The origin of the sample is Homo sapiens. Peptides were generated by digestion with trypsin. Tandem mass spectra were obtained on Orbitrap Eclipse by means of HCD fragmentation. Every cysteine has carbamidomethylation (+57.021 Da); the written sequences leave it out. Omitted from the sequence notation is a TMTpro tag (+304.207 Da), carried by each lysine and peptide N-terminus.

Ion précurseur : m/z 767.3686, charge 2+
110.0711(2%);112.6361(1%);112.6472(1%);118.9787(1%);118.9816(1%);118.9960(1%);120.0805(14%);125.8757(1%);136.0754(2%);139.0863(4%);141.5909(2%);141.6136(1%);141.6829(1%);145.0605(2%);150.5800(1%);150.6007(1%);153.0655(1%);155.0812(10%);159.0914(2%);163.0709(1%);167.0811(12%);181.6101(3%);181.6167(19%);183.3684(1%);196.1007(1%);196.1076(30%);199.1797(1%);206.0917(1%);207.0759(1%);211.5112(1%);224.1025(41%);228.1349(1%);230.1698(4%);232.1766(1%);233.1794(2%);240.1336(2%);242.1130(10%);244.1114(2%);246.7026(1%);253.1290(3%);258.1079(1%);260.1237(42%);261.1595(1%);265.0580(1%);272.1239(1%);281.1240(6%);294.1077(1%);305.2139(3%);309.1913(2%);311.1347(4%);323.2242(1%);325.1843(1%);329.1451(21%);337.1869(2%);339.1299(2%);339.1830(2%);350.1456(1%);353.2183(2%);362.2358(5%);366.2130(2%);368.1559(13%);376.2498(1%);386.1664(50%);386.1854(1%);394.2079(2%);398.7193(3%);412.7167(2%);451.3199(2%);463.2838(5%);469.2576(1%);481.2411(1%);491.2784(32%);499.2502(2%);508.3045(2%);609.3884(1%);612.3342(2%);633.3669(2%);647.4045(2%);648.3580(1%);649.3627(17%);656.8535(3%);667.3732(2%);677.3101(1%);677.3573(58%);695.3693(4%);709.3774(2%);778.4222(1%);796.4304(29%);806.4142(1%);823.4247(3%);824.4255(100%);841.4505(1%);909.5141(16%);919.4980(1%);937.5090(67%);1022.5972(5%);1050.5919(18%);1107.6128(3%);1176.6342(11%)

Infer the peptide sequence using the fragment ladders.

Given a precursor m/z of 767.3686 and a charge of 2+, the neutral mass equals 1532.723 Da.

b-ion ladder, read starting at the N-terminus, from a single proton (1.007):
b1 362.2358: +361.2285 = G with the terminal +304.21
b2 491.2784: +129.0426 = E
b3 677.3573: +186.0789 = W
b4 824.4255: +147.0682 = F
b5 937.5090: +113.0835 = L/I
b6 1050.5919: +113.0829 = L/I
b7 1107.6128: +57.0209 = G
Step from the last b ion to MH+ less water: 408.11 = a gap that this step does not resolve

Putting the steps together: GEWFLLG(408.11 Da). This is not a full sequence. L is written for L/I.

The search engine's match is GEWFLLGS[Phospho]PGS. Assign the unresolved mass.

408.11: S[Phospho]PGS, 408.105 by calculation
The peptide's calculated mass is 1532.724 Da.

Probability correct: 0.99
Interpreted peaks:
120.0805 Imm-F
145.0605 y2-H2O
155.0812 PG internal
159.0914 Imm-W
163.0709 y2
242.1130 y3-H2O
260.1237 y3
261.1595 FL internal
265.0580 S[Phospho]P internal
305.2139 tag ion
329.1451 y4-H3PO4
362.2358 b1
386.1664 y5-H3PO4
463.2838 a2
491.2784 b2
499.2502 y6-H3PO4
612.3342 y7-H3PO4
649.3627 a3
677.3573 b3
796.4304 a4
806.4142 b4-H2O
824.4255 b4
909.5141 a5
919.4980 b5-H2O
937.5090 b5
1022.5972 a6
1050.5919 b6
1107.6128 b7
1176.6342 b8-H3PO4